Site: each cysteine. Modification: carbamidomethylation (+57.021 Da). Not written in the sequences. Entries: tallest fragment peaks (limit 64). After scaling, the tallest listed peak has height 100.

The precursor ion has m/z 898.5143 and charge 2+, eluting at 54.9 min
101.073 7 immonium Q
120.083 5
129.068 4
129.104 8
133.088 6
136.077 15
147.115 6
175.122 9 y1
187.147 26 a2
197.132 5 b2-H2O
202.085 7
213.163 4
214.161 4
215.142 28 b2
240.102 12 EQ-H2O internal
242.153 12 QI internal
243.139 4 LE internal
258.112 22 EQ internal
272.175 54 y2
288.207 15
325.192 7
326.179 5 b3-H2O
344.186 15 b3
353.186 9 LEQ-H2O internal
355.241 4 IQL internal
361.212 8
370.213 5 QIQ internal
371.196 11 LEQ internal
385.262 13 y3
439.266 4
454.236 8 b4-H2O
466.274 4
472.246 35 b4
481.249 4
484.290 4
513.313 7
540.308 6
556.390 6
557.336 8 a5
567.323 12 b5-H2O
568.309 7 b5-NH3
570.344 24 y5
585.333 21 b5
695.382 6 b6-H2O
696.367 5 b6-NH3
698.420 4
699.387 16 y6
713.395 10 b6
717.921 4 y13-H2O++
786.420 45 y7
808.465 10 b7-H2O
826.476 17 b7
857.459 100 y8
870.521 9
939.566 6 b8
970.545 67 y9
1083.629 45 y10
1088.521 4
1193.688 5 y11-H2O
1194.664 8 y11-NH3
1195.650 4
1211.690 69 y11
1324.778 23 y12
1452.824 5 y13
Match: TLEQIQLIASEGQIPR
Est. probability: 0.99
PTMs: none
Calculated mass: 1794.9840 Da
Cleavages seen: 13 of 15
Species: Carnobacterium maltaromaticum
Neutral mass: 1795.014 Da
Order not fixed by the main ion series: T1-L2, G12-Q13

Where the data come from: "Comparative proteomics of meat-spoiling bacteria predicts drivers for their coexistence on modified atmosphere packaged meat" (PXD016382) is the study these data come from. Recorded for this sample: material: bacterial cells; medium: meat simulation medium; time: exponential growth phase. Enzyme used for proteolysis: trypsin. Which instrument and fragmentation? Q Exactive HF-X and HCD.